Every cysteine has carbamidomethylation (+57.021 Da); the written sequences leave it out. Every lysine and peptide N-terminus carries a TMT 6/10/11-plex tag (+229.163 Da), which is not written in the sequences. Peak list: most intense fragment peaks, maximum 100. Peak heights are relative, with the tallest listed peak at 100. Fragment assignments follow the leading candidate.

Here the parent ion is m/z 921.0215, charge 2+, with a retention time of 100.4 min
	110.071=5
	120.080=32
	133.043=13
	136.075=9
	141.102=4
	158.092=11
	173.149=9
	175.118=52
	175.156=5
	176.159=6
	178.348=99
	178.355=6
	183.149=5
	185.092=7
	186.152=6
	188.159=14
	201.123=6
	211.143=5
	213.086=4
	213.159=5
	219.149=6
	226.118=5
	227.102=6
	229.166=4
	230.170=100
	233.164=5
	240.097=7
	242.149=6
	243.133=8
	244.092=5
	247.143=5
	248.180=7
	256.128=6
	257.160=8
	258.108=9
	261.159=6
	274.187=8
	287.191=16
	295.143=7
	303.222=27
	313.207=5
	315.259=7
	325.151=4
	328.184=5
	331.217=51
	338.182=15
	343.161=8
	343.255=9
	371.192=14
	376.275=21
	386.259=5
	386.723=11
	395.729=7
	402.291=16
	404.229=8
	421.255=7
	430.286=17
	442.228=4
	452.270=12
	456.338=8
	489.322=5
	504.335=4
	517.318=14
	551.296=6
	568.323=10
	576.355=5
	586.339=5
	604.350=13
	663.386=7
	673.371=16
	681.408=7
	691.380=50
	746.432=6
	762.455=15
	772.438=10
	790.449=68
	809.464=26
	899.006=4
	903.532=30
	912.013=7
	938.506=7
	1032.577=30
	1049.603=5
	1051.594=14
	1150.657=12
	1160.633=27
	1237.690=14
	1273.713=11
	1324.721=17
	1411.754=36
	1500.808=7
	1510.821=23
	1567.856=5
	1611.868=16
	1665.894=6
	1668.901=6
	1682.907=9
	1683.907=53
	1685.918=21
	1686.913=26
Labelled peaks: [(175.12, "y1"), (274.19, "y2"), (421.26, "y3"), (568.32, "y4"), (681.41, "y5"), (809.46, "y6"), (938.51, "y7"), (1051.59, "y8"), (1150.66, "y9"), (1237.69, "y10"), (1324.72, "y11"), (1411.75, "y12"), (1510.82, "y13"), (331.22, "b1"), (430.29, "b2"), (517.32, "b3"), (604.35, "b4"), (691.38, "b5"), (790.45, "b6"), (903.53, "b7"), (1032.58, "b8"), (1160.63, "b9"), (1273.71, "b10"), (1567.86, "b12"), (158.09, "y1-NH3"), (257.16, "y2-NH3"), (404.23, "y3-NH3"), (551.30, "y4-NH3"), (586.34, "b4-H2O"), (673.37, "b5-H2O"), (772.44, "b6-H2O"), (303.22, "a1"), (402.29, "a2"), (489.32, "a3"), (576.36, "a4"), (663.39, "a5"), (762.46, "a6"), (912.01, "p-H2O++"), (213.16, "int(VI)"), (219.15, "int(FV-CO)"), (233.16, "int(LF-CO)"), (240.10, "int(EQ-H2O)"), (242.15, "int(QL)"), (243.13, "int(IE)"), (247.14, "int(FV)"), (258.11, "int(EQ)"), (261.16, "int(LF)"), (295.14, "int(FF)"), (371.19, "int(IEQ)"), (120.08, "F immonium"), (230.17, "cleaved tag")]
Best hit: TVSSSVIEQLFFVR
Est. probability: 0.99
Modified residues: only the fixed ones; Molecular formula: C82[13C]4H138N19[15N]O24; Precursor error: -0.7 ppm; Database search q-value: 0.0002; Neutral mass: 1840.028 Da; Residues the ladder does not order: none

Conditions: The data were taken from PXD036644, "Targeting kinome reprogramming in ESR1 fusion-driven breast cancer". The study covers Homo sapiens and Mus musculus. Experimental condition: material: patient-derived xenograft tumor; clinical group: ER-positive breast cancer; fraction: 04. Digestion: trypsin. Run on LTQ Orbitrap, fragmented with HCD.